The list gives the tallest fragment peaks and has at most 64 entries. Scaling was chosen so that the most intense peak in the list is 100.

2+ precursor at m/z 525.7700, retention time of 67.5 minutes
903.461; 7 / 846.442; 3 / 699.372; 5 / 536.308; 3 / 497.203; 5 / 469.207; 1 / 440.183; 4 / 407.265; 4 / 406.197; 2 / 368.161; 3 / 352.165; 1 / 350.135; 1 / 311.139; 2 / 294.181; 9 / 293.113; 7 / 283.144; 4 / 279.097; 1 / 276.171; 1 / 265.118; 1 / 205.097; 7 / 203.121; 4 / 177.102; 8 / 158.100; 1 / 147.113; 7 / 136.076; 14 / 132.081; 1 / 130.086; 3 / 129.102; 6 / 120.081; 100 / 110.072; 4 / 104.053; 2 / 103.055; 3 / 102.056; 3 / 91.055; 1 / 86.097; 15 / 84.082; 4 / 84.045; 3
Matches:
* FGFYEIFK [secure]
Calculated mass: 1049.5222 Da
Bonds covered: 7 of 7
Neutral mass: 1049.525 Da
Residues whose order the peaks leave open: none
Peaks accounted for: 147.113 is y1 | 294.181 is y2 | 407.265 is y3 | 536.308 is y4 | 699.372 is y5 | 846.442 is y6 | 903.461 is y7 | 205.097 is b2 | 352.165 is b3 | 129.102 is y1-18 | 130.086 is y1-17 | 276.171 is y2-18 | 177.102 is a2 | 265.118 is YE-28 internal | 283.144 is FY-28 internal | 293.113 is YE internal | 311.139 is FY internal | 368.161 is GFY internal | 406.197 is YEI internal | 440.183 is FYE internal | 497.203 is GFYE internal | 84.045 is Imm-E-18 | 84.082 is Imm-K-17 | 86.097 is Imm-L/I | 102.056 is Imm-E | 120.081 is Imm-F | 136.076 is Imm-Y

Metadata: Digestion of the proteins employed trypsin. Ion dissociation was performed by HCD.